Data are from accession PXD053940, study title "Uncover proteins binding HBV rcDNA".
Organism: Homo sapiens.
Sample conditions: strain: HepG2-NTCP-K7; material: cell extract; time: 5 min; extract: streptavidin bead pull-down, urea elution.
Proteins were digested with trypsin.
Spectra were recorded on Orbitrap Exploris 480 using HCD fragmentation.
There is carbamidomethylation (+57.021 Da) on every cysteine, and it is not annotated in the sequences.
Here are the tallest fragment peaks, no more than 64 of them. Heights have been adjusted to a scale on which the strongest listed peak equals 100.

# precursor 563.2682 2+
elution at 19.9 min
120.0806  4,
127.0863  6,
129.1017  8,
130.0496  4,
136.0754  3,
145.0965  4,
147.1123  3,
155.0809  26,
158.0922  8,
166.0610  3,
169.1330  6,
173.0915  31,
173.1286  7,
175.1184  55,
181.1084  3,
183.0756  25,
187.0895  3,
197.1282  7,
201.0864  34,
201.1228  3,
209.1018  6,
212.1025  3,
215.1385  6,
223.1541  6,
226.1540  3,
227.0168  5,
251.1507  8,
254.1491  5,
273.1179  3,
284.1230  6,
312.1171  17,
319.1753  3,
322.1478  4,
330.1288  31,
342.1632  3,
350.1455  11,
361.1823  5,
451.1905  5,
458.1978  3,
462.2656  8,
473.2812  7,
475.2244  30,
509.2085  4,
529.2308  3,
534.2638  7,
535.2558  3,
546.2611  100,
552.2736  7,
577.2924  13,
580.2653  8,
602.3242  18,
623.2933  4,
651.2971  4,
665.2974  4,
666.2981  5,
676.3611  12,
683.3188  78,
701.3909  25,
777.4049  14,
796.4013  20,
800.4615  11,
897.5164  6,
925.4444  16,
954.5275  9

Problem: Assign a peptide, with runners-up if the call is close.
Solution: EAELHANADR - 0.99

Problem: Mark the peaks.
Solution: 158.0922 = y_1-NH3; 173.0915 = a_2; 175.1184 = y_1; 181.1084 = int. HA-CO; 183.0756 = b_2-H2O; 201.0864 = b_2; 209.1018 = int. HA; 223.1541 = int. LH-CO; 251.1507 = int. LH; 273.1179 = y_2-NH3; 312.1171 = b_3-H2O; 330.1288 = b_3; 342.1632 = y_6^2; 361.1823 = y_3; 458.1978 = y_4-NH3; 475.2244 = y_4; 529.2308 = y_5-NH3; 546.2611 = y_5; 552.2736 = a_5; 580.2653 = b_5; 666.2981 = y_6-NH3; 683.3188 = y_6; 796.4013 = y_7; 925.4444 = y_8

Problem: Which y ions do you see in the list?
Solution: y1, y3, y4, y5, y6, y7 and y8.